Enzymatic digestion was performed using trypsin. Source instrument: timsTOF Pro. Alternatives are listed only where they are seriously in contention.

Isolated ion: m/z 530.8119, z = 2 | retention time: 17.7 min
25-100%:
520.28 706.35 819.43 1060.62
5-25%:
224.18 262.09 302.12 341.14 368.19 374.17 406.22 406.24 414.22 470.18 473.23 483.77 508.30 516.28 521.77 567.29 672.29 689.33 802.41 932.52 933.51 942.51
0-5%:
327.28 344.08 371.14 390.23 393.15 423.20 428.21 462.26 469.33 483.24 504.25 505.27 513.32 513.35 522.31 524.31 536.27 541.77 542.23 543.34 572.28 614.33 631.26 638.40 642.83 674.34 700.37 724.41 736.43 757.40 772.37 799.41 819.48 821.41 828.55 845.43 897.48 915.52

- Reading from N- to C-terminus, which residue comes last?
  The residue is lysine (K).

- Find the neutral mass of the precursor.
  It is 1059.609 Da, since (m/z − 1.00728) × 2 gives that value.

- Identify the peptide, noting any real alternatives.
  1) KIIWNSATK: 0.99

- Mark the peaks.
  b2-H2O (224.18), a3 (327.28), int NSAT (374.17), y4 (406.24), int IWN (414.22), y5 (520.28), y6-NH3 (689.33), y6 (706.35), b6-H2O (724.41), y7-NH3 (802.41), y7 (819.43), b8-NH3 (897.48), y8 (932.52), prec (1060.62)

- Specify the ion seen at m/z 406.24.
  At m/z 406.24 the ion is y4, which denotes the last 4 residues (SATK), charge 1+.

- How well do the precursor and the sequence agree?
  Calculated m/z 530.8111 implies an error of +1.5 ppm.

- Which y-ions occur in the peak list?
  y4, y5, y6, y7 and y8.